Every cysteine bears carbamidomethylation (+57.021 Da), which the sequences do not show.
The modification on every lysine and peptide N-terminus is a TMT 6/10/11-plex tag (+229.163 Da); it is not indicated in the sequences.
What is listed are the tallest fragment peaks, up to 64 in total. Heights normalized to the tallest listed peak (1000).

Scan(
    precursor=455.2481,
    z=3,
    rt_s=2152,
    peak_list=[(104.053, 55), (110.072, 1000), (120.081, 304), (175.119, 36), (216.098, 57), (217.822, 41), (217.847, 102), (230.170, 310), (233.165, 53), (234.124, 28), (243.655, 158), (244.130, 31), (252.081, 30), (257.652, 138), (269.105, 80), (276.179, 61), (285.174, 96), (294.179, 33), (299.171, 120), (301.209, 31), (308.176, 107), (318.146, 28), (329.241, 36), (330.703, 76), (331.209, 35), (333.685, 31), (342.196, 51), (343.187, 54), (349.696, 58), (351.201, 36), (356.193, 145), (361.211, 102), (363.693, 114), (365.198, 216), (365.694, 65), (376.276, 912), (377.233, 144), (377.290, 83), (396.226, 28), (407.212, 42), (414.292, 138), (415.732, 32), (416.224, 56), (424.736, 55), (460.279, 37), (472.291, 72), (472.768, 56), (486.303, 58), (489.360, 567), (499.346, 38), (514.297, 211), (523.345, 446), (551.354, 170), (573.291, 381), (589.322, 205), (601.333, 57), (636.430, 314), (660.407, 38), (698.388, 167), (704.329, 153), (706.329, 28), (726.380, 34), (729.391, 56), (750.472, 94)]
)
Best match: MPDMHFK - very high
Modified residues: only the fixed ones
Elemental formula: C56[13C]8H100N12[15N]2O14S2
Mass error: +2.3 ppm
Cleavages seen: 5 of 6
Order not fixed by the main ion series: P2-D3
Explained peaks: 104.053 is M immonium | 110.072 is H immonium | 120.081 is F immonium | 230.170 is whole tag | 269.105 is int MH | 330.703 is y(3)^2+ | 361.211 is b(1) | 376.276 is y(1) | 396.226 is y(4)^2+ | 523.345 is y(2) | 573.291 is b(3) | 660.407 is y(3) | 704.329 is b(4)

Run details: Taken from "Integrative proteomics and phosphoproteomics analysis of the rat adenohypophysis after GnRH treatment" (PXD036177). The sample was obtained from Rattus norvegicus. Recorded for this sample: material: adenohypophysis; multiplexed conditions: negative control and GnRH (gonadorelin) treated. Protease: trypsin. For these measurements the instrument was Q Exactive HF and fragmentation was done by HCD.